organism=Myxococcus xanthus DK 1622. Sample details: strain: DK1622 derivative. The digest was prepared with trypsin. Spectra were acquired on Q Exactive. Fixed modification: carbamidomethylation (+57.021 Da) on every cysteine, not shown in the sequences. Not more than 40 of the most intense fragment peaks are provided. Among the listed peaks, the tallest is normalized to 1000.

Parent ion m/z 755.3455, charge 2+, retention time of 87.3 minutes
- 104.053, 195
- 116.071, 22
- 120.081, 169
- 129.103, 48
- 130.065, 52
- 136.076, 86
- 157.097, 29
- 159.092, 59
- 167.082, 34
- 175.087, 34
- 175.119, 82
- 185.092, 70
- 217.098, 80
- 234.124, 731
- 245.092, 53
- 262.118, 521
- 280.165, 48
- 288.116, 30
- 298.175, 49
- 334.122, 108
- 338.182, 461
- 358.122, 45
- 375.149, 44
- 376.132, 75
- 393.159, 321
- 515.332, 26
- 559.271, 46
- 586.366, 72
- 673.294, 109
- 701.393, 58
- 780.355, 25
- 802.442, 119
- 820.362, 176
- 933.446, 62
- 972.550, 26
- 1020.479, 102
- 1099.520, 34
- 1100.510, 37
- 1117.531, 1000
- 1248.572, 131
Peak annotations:
y9	1117.53
a2	234.12
b2	262.12
y2	338.18
b3	393.16
imm. M	104.05
y6	820.36
imm. F	120.08
y10	1248.57
y5	673.29
y8	1020.48
imm. Y	136.08
y1	175.12
b3-NH3	376.13
internal PS	185.09
y7	933.45
b2-NH3	245.09
internal PSI	298.18
internal PSI-H2O	280.17
y9++	559.27
b3-H2O	375.15
y9-NH3	1100.51
y9-H2O	1099.52
internal PS-H2O	167.08
internal PS-CO	157.10
Possible peptides:
* NFMPSIFGYDYR (99%)
Formula: C71H96N16O19S
Calculated mass: 1508.6758 Da
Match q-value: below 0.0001
From protein: Aminotransferase, class V (MXAN_5155, Q1D215)
Taxon: Myxococcus xanthus
Measured neutral mass: 1508.676 Da
Stretches of unproven order: N1-F2, G8-D10
Likely also present: STWNFHLGGEYGITDALQVR/3 at m/z 755.38, with y4 515.33, y5 586.37, y6 701.39, y7 802.44, y9 972.55